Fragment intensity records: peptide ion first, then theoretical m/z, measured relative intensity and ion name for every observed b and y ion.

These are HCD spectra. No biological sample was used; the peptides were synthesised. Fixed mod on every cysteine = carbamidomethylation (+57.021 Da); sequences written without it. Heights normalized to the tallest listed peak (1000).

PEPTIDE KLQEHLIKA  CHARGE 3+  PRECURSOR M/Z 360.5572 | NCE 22
218.150; 179 (y2)
222.663; 34 (y4(2+))
242.186; 75 (b2)
291.192; 74 (y5(2+))
318.677; 201 (b5(2+))
331.234; 154 (y3)
355.713; 32 (y6(2+))
370.245; 19 (b3)
375.219; 100 (b6(2+))
419.743; 162 (y7(2+))
431.761; 130 (b7(2+))
444.318; 243 (y4)
476.285; 1000 (y8(2+))
495.808; 64 (b8(2+))
499.287; 52 (b4)
581.377; 53 (y5)
636.346; 130 (b5)
710.420; 92 (y6)
749.430; 53 (b6)
838.478; 26 (y7)
862.515; 85 (b7)

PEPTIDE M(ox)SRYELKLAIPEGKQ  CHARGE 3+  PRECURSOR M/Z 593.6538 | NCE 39
147.076; 403 (y1)
235.075; 11 (b2)
275.171; 133 (y2)
279.648; 93 (y5(2+))
332.193; 335 (y3)
342.145; 25 (b5(2+))
391.176; 41 (b3)
461.235; 86 (y4)
462.734; 28 (b7(2+))
519.276; 175 (b8(2+))
554.239; 21 (b4)
554.795; 133 (b9(2+))
558.288; 1000 (y5)
671.372; 95 (y6)
683.282; 512 (b5)
742.409; 60 (y7)
796.366; 443 (b6)
855.493; 30 (y8)
924.461; 171 (b7)
1037.545; 21 (b8)
1108.582; 60 (b9)
1221.666; 22 (b10)

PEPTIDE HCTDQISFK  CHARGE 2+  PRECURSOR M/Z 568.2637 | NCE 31
147.113; 546 (y1)
294.181; 457 (y2)
298.097; 701 (b2)
321.619; 47 (b5(2+))
378.161; 26 (b6(2+))
381.213; 554 (y3)
399.145; 35 (b3)
421.677; 96 (b7(2+))
494.297; 114 (y4)
499.734; 34 (y8(2+))
514.171; 260 (b4)
622.356; 167 (y5)
642.230; 447 (b5)
737.383; 100 (y6)
755.314; 271 (b6)
838.430; 669 (y7)
842.346; 268 (b7)
989.415; 94 (b8)
998.461; 1000 (y8)

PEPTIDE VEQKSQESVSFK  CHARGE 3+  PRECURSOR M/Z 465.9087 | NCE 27
147.113; 161 (y1)
229.118; 466 (b2)
294.181; 107 (y2)
350.685; 6 (b6(2+))
357.177; 28 (b3)
381.213; 281 (y3)
415.206; 26 (b7(2+))
456.227; 10 (y8(2+))
458.722; 10 (b8(2+))
480.282; 113 (y4)
520.275; 349 (y9(2+))
567.314; 345 (y5)
584.304; 626 (y10(2+))
648.825; 1000 (y11(2+))
696.356; 188 (y6)
700.362; 19 (b6)
824.415; 88 (y7)
829.405; 7 (b7)
911.447; 490 (y8)
916.437; 8 (b8)
1039.542; 117 (y9)